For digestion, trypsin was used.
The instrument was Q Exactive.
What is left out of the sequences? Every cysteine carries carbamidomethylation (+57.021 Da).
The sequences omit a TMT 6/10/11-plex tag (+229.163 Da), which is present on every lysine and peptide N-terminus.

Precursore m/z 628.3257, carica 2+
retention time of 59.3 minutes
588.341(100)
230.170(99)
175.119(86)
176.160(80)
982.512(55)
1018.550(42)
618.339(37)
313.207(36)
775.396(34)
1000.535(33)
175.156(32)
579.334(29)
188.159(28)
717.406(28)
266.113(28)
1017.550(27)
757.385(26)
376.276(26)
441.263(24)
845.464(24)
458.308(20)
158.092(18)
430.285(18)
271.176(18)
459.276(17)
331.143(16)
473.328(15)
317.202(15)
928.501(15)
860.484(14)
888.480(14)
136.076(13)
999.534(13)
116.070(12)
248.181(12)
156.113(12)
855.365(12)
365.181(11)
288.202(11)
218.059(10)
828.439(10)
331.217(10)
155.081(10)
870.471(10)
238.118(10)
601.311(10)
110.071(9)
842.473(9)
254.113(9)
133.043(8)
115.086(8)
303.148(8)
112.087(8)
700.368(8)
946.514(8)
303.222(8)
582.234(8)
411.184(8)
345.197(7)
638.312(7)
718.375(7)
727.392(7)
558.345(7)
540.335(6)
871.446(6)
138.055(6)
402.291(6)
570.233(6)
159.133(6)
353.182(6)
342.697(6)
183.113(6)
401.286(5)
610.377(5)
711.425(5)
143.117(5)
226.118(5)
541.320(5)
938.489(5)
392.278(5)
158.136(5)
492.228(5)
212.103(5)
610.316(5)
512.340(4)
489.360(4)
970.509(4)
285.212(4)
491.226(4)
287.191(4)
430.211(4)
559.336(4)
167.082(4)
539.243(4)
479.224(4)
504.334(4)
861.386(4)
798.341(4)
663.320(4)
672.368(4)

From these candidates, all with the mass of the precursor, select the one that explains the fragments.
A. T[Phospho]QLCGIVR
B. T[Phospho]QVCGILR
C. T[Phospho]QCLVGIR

The answer is B. For the b and y ions, the match counts are 5 for A, 12 for B and 6 for C.

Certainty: almost certain
Ions assigned:
112.09 immonium R-17
133.04 immonium C(cam)
158.09 y1-17
175.12 y1
230.17 tag ion
271.18 y2-17
288.20 y2
331.14 internal CGI
401.29 y3
411.18 b1
430.21 internal VCGI
441.26 b2-98
458.31 y4
539.24 b2
540.34 b3-98
579.33 precursor-98^2
601.31 y5-17
610.32 a3
618.34 y5
638.31 b3
700.37 b4-98
717.41 y6
757.39 b5-98
798.34 b4
828.44 y7-17
845.46 y7
855.37 b5
870.47 b6-98